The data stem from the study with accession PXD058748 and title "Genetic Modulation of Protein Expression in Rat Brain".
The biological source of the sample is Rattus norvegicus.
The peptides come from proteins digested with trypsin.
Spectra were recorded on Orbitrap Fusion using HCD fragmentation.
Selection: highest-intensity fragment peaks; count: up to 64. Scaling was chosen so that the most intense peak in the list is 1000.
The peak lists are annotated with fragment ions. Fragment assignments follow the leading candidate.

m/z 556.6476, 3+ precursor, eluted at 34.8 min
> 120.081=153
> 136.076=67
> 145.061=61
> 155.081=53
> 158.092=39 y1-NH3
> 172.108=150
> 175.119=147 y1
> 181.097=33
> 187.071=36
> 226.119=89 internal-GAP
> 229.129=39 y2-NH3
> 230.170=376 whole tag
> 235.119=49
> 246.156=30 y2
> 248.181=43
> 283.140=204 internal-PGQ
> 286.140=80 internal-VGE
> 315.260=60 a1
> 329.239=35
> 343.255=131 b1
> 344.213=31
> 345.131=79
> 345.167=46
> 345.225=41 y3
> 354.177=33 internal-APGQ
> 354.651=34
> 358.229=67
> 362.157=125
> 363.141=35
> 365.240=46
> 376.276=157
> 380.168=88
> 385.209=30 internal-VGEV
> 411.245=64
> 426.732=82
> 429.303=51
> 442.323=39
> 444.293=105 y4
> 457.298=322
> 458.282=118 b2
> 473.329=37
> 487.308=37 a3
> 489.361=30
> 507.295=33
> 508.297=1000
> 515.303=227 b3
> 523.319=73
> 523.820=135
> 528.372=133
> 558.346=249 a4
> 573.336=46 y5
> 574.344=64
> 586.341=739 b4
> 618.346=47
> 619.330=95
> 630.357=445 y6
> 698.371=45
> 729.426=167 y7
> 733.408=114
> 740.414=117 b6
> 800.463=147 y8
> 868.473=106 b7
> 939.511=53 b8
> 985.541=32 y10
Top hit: (+229.16)-LDGAPGQAVGEVVAR
Reliability: 0.99
Mass error: +0.3 ppm
Bonds covered: 14 of 14
Measured neutral mass: 1666.921 Da
Residues the ladder does not order: none